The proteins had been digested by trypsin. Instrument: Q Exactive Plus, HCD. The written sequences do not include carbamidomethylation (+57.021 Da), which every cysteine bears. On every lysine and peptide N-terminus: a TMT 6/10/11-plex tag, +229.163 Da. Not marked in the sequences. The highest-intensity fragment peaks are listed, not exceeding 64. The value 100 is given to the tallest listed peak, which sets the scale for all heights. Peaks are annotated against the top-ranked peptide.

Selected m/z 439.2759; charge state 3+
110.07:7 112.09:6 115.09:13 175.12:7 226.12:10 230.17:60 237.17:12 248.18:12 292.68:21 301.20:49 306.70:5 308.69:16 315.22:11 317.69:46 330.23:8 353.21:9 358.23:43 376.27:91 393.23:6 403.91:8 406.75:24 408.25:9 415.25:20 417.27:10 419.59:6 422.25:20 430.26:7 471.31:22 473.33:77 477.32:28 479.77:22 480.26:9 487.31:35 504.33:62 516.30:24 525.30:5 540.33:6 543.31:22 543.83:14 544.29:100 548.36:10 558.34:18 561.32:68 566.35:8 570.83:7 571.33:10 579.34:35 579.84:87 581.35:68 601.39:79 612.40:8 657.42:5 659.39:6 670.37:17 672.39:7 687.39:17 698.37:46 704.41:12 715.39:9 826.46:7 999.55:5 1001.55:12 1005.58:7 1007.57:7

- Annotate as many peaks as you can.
  y1	376.27
y2	473.33
y2²⁺	237.17
y3²⁺	315.22
b1	358.23
b2	471.31
b3	558.34
b4	687.39
b5²⁺	422.25
y3-NH3	612.40
y3-NH3²⁺	306.70
b3-H2O	540.33
b5-NH3	826.46
a1	330.23
a4	659.39
Imm-R-NH3	112.09
whole tag	230.17

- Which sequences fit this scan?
  QLSERPK, 99%

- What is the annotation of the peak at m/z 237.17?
  It is y2²⁺ at m/z 237.17: the last 2 residues (PK), charge 2+.